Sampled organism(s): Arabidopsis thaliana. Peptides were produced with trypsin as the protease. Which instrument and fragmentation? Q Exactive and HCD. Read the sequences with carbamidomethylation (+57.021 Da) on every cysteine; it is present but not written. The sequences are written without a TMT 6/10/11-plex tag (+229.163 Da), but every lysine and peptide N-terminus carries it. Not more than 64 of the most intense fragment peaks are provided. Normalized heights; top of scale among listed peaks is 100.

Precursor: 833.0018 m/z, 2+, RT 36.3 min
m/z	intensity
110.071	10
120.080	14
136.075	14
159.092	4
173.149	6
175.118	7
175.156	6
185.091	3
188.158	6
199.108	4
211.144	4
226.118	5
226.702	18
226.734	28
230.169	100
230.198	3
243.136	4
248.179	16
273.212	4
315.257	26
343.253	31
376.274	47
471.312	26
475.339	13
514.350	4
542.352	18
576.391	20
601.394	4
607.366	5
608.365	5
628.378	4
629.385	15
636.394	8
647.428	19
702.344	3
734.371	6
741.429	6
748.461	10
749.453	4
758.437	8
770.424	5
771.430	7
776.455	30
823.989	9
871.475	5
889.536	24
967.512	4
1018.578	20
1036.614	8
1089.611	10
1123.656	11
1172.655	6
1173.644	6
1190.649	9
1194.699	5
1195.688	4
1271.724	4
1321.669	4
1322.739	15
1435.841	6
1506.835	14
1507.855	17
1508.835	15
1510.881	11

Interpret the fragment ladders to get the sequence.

The precursor ion at m/z 833.0018 carries charge 2+, so its neutral mass is 1663.989 Da.

Take water plus a proton (19.018) as the start and read the y series from the C-terminus:
y1 376.274: +357.256 = K(+229.16)
y2 475.339: +99.065 = V
y3 576.391: +101.052 = T
y4 647.428: +71.037 = A
y ion 1036.614: +389.186 = a stretch of undetermined residues
y ion 1123.656: +87.042 = S
y ion 1194.699: +71.043 = A
y ion 1322.739: +128.040 = Q
How far from the last y ion to MH+? 342.26 = L/I with the terminal +229.16

For the b series, read from the N-terminus and start from a proton (1.007):
b1 343.253: +342.246 = L/I with the terminal +229.16
b2 471.312: +128.059 = Q
b3 542.352: +71.040 = A
b4 629.385: +87.033 = S
b5 776.455: +147.070 = F
b6 889.536: +113.081 = L/I
b7 1018.578: +129.042 = E
b8 1089.611: +71.033 = A
b9 1190.649: +101.038 = T
Remainder from the last b ion to MH+ minus water: 456.34 = possibly K(+229.16) + V (order not shown)

IQASFLEATVK is the matched peptide, and its calculated mass is 1663.991 Da. The mass differences alone cannot distinguish L from I.

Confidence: near certain
Peak annotations: 376.274 -> y1, 475.339 -> y2, 576.391 -> y3, 647.428 -> y4, 1036.614 -> y7, 1123.656 -> y8, 1194.699 -> y9, 1322.739 -> y10, 343.253 -> b1, 471.312 -> b2, 542.352 -> b3, 629.385 -> b4, 776.455 -> b5, 889.536 -> b6, 1018.578 -> b7, 1089.611 -> b8, 1190.649 -> b9, 758.437 -> b5-H2O, 1172.655 -> b9-H2O, 1173.644 -> b9-NH3, 1271.724 -> b10-H2O, 315.257 -> a1, 514.350 -> a3, 601.394 -> a4, 748.461 -> a5, 823.989 -> prec-H2O 2+, 243.136 -> internal LE, 120.080 -> immonium F, 230.169 -> tag ion, 749.453 -> a5 iso1, 1195.688 -> y9 iso1